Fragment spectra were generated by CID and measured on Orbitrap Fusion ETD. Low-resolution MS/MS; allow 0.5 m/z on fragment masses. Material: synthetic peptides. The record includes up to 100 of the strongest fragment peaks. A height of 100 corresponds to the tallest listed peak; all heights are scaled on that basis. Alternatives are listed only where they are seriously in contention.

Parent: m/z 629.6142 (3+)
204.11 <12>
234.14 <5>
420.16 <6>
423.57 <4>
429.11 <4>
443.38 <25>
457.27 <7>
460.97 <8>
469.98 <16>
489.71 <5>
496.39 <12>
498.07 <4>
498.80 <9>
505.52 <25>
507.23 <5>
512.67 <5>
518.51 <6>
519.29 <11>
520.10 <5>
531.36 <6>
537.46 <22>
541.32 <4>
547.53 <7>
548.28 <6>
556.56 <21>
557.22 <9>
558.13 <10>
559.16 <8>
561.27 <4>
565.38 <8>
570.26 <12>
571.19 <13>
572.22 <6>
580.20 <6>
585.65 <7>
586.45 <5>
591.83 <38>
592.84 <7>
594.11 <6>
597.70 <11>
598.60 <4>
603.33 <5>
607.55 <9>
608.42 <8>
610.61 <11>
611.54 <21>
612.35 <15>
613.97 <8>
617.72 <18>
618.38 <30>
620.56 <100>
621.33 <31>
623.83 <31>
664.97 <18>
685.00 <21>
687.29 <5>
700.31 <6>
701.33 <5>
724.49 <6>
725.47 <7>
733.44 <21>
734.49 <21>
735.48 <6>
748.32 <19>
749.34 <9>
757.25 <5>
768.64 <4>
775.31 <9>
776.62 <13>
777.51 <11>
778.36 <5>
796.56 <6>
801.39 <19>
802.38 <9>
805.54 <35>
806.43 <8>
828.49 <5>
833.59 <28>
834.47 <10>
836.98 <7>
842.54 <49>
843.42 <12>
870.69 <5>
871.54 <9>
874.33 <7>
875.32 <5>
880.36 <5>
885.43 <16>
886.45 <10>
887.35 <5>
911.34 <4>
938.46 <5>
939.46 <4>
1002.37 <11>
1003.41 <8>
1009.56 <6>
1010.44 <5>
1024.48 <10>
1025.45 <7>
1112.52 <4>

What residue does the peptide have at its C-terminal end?
Lysine (K)

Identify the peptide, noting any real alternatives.
GGYGSHSEVQHNDVSEGK, very high, 99%

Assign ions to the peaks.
[(842.54, "b16++"), (591.83, "y16+++"), (805.54, "y15++"), (623.83, "prec-H2O+++"), (618.38, "b12-H2O++ or a7"), (833.59, "b16-H2O++"), (443.38, "y8++"), (537.46, "y15+++"), (734.49, "b14++"), (733.44, "y13++"), (685.00, "b13++"), (748.32, "y7"), (664.97, "y12++"), (885.43, "y8"), (204.11, "y2"), (570.26, "b11++"), (1002.37, "b10"), (519.29, "y5"), (886.45, "y8 M+1"), (749.34, "y7 M+1"), (775.31, "b8"), (557.22, "y10++"), (1003.41, "b10 M+1"), (874.33, "b9"), (420.16, "y4"), (757.25, "b8-H2O"), (520.10, "y5 M+1"), (507.23, "y9++"), (875.32, "b9 M+1"), (1112.52, "y10")]

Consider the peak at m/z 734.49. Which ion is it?
At m/z 734.49: b14++, corresponding to the first 14 residues (GGYGSHSEVQHNDV), charge 2+.

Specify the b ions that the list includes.
b8, b9, b10, b11, b13, b14 and b16.

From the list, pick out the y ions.
y2, y4, y5, y7, y8, y9, y10, y12, y13, y15 and y16.